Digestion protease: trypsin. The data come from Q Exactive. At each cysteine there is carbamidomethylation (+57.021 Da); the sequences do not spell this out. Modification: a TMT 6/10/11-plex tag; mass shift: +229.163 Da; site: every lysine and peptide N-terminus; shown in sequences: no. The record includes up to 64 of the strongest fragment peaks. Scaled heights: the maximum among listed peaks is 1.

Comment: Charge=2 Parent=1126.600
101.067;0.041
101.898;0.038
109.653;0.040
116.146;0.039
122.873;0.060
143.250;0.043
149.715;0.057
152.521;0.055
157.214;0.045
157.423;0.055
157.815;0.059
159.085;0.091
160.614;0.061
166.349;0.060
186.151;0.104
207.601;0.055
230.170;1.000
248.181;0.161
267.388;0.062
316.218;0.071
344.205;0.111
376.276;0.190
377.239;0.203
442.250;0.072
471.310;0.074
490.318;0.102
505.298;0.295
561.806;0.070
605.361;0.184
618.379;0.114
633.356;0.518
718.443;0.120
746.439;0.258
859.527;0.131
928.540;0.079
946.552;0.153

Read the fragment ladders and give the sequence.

The neutral mass calculated from the precursor m/z 1126.600 and charge 2+ is 2251.185 Da.

y ions: C-terminus first, starting mass water plus a proton (19.018):
y1 376.276: +357.258 = K(+229.16)
y2 490.318: +114.042 = N
y3 618.379: +128.061 = Q
Step from the last y ion to MH+: 1633.81 = a stretch of undetermined residues

With a proton (1.007) as the starting point, the b ladder from the N-terminus reads:
b1 377.239: +376.232 = F with the terminal +229.16
b2 505.298: +128.059 = Q
b3 633.356: +128.058 = Q
b4 746.439: +113.083 = L/I
b5 859.527: +113.088 = L/I
b6 946.552: +87.025 = S

The complement of y 618.379 lies 688.27 from b 946.552: a stretch of undetermined residues

The steps fix FQQLLS[688.27]QNK, where a mass stands for residues that they leave open. Read L as L or I.

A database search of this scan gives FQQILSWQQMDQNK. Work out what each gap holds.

WQQMD weighs 688.264, for the gap of 688.27.
The peptide's calculated mass is 2251.183 Da.

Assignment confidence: confident
Fragment assignments:
* 376.276 = y1
* 490.318 = y2
* 618.379 = y3
* 377.239 = b1
* 505.298 = b2
* 633.356 = b3
* 746.439 = b4
* 859.527 = b5
* 946.552 = b6
* 928.540 = b6-H2O
* 605.361 = a3
* 718.443 = a4
* 230.170 = intact tag